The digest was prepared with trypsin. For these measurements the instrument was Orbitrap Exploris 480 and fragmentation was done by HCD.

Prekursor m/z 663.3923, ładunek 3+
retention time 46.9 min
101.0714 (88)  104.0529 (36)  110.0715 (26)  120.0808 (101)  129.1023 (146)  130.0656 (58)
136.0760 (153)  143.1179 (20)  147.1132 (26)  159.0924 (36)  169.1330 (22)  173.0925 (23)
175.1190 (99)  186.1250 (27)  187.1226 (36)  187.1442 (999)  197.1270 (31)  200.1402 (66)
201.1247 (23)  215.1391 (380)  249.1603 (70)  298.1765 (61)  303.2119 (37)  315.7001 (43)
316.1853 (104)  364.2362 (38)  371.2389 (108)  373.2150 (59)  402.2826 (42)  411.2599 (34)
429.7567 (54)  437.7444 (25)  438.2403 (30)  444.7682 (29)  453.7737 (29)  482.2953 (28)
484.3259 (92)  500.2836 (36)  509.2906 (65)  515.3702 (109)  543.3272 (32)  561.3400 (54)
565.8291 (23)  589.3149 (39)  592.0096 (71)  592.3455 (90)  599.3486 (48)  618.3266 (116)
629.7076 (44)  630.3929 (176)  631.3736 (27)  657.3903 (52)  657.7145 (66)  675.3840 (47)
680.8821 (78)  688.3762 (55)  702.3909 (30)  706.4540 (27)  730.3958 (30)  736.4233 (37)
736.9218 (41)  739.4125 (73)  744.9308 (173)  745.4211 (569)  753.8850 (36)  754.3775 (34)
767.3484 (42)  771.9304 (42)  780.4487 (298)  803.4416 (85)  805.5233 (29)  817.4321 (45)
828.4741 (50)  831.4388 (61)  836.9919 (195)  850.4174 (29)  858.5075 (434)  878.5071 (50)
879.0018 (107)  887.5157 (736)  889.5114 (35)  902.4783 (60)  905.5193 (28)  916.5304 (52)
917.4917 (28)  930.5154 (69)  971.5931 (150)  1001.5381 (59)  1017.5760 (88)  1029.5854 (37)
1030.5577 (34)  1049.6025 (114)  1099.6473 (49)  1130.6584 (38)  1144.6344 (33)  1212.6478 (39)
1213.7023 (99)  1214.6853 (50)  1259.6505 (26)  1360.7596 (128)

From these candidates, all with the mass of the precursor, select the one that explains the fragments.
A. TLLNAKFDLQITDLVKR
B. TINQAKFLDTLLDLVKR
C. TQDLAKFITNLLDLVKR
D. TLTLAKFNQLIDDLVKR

(D)
Number of matched b and y ions: 10 for A, 10 for B, 7 for C and 26 for D.

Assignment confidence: high, 99%
Explained peaks: [(187.1442, "a2"), (887.5157, "y15 2+"), (745.4211, "y6"), (858.5075, "y7"), (215.1391, "b2"), (780.4487, "y13 2+"), (836.9919, "y14 2+"), (630.3929, "y5"), (744.9308, "y12 2+"), (971.5931, "y8"), (1360.7596, "y11"), (515.3702, "y4"), (879.0018, "y15-NH3 2+"), (316.1853, "b3"), (120.0808, "Imm-F"), (1213.7023, "y10"), (175.1190, "y1"), (592.3455, "y15 3+ 13C"), (1017.5760, "b9"), (101.0714, "Imm-Q"), (680.8821, "y11 2+"), (592.0096, "y15 3+"), (657.7145, "prec-NH3 3+"), (200.1402, "int(AK)"), (509.2906, "b9 2+"), (298.1765, "b3-H2O"), (373.2150, "y6 2+"), (429.7567, "y7 2+"), (657.3903, "prec-H2O 3+"), (878.5071, "y15-H2O 2+"), (828.4741, "y14-NH3 2+"), (1099.6473, "y9"), (629.7076, "y16 3+"), (315.7001, "y5 2+"), (771.9304, "y13-NH3 2+"), (402.2826, "y3"), (736.9218, "y12-NH3 2+ 13C"), (1130.6584, "b10"), (736.4233, "y12-NH3 2+"), (303.2119, "y2"), (500.2836, "b9-H2O 2+"), (889.5114, "b8"), (411.2599, "b4-H2O"), (197.1270, "b2-H2O"), (482.2953, "b5-H2O"), (565.8291, "b10 2+")]